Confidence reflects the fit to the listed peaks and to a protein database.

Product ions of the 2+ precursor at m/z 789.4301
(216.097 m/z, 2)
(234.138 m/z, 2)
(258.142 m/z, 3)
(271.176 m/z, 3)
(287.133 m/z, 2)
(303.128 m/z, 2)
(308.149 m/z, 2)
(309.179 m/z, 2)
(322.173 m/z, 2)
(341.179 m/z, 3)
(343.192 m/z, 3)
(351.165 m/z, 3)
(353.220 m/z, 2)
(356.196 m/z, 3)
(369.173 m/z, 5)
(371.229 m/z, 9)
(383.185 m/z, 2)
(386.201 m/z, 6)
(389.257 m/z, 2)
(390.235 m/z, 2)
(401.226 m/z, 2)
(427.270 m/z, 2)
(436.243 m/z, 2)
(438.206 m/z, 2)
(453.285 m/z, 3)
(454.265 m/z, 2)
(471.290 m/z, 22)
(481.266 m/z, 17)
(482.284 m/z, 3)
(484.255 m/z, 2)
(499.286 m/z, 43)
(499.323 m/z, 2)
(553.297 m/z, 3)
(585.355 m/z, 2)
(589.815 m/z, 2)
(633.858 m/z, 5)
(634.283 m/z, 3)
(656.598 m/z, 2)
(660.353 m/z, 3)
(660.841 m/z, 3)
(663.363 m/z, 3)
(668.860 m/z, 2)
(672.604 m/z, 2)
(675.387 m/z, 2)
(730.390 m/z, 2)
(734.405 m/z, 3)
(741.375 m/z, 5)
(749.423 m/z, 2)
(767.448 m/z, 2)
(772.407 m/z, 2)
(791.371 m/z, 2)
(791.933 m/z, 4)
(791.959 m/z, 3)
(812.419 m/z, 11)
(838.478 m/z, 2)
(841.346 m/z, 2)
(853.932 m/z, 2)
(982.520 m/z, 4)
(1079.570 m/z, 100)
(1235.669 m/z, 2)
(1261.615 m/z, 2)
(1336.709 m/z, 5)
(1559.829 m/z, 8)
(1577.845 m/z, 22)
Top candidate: LQTGVPGLASTYGVSK (99%)
Modified residues: none
Calculated mass: 1576.8461 Da
Error: -0.3 ppm
Protein: D-mannonate dehydratase CC0532 (CC_0532, Q9AAR4)
Taxon: Caulobacter vibrioides
Measured neutral mass: 1576.846 Da
Residues whose order the peaks leave open: L1-Q2, G7-L8, S10-T11, G13-K16
Peaks accounted for:
m/z 390.235: y4
m/z 553.297: y5 +Y
m/z 741.375: y7 +ST
m/z 812.419: y8 +A
m/z 982.520: y10 +GL
m/z 1079.570: y11 +P
m/z 589.815: y12^2+ +V
m/z 1235.669: y13 +G
m/z 1336.709: y14 +T
m/z 668.860: y14^2+
m/z 343.192: b3 +LQT
m/z 499.286: b5 +GV
m/z 660.353: y14-17^2+
m/z 383.185: b4-17
m/z 749.423: b8-17
m/z 471.290: a5
m/z 1577.845: p
m/z 258.142: internal-TGV
m/z 287.133: internal-QTG
m/z 386.201: internal-QTGV

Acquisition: Organism: Caulobacter vibrioides NA1000. Caulobacter vibrioides strains with mutated or truncated PcoB (outer membrane copper transporter) and PcoA were compared by proteomics of periplasmic/outer membrane fractions. The study asks how the PcoB N-terminal domain affects PcoA and PcoB abundance and stability. Proteins were proteolysed with trypsin. Instrument = timsTOF Pro.